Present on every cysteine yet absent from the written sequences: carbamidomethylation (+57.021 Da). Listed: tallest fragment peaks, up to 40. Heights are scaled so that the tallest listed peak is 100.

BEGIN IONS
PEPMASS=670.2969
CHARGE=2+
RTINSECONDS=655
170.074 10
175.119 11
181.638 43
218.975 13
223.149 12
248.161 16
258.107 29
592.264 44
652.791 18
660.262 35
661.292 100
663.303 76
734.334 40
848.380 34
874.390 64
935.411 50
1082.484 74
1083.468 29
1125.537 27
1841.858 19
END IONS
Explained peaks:
  175.119 y1
  592.264 y6
  663.303 y7
  734.334 y8
  848.380 y9
  935.411 y10
  1082.484 y11
  258.107 b2
  660.262 b6-NH3
  661.292 precursor-H2O^2
Candidates:
1. QEFSNAASGSGER 99%
Elemental formula: C53H82N18O23 | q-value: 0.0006 | Species: Saccharomyces cerevisiae | Neutral mass: 1338.579 Da | Residues the ladder does not order: Q1-E2, S8-E12

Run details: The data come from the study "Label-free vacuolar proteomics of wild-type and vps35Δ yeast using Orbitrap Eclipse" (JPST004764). The sample material stems from Saccharomyces cerevisiae. Sample details: strain: BY4741; material: isolated vacuoles; genotype: wild type; time: stationary phase. Digestion: trypsin. The instrument was Orbitrap Eclipse, and the fragmentation method was HCD.